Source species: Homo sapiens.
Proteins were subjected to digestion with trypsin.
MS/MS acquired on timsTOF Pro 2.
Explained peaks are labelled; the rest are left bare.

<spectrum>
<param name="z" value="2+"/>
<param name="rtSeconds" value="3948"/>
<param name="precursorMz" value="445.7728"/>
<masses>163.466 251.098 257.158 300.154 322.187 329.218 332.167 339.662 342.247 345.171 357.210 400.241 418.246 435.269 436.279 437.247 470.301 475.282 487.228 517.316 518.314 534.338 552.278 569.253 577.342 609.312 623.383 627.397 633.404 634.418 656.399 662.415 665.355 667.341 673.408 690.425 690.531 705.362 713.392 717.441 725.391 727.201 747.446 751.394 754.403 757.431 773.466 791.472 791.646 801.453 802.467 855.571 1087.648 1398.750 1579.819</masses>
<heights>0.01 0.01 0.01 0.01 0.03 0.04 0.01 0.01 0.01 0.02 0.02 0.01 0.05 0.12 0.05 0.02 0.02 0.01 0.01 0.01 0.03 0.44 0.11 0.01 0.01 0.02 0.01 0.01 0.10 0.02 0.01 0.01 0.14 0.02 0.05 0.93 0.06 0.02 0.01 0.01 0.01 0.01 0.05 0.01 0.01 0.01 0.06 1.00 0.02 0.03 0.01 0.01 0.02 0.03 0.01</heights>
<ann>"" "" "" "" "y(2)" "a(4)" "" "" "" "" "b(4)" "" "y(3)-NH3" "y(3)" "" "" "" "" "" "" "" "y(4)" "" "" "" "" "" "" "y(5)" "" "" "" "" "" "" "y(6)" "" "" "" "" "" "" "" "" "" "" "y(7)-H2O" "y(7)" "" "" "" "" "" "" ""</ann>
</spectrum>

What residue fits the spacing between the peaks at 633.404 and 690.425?
Subtraction gives 57.021, which matches the residue mass of glycine (G) (57.021).

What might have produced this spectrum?
VTGVVLFR
How sure: 0.99
Next best: none

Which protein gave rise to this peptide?
Extracellular superoxide dismutase [Cu-Zn] (SOD3, P08294), residues 78 to 85.